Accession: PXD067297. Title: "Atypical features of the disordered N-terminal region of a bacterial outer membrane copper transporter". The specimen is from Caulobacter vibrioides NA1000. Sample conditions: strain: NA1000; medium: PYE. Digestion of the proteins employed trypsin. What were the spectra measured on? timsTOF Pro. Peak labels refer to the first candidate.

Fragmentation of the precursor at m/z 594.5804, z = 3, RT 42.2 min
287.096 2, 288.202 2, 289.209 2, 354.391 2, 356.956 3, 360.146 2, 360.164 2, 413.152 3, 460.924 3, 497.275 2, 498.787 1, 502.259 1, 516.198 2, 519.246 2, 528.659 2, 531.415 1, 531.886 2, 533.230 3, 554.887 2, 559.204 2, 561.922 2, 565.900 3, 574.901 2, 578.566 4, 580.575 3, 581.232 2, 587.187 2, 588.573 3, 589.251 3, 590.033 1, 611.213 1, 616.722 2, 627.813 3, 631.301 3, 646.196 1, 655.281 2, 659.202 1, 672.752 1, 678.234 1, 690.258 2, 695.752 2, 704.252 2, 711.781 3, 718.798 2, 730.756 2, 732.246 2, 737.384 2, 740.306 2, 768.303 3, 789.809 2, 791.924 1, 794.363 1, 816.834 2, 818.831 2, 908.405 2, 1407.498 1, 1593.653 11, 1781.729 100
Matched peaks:
288.20 → y2
360.15 → b4
531.89 → y14+++
588.57 → prec-H2O+++
740.31 → y13++
794.36 → y6
908.41 → y8
1593.65 → y14
1781.73 → prec
Possible peptides:
1. STNGDTFLGGEDFDLR with a calcium ion in place of two protons (+37.947 Da); the site is not settled (40%)
2. something else (60%)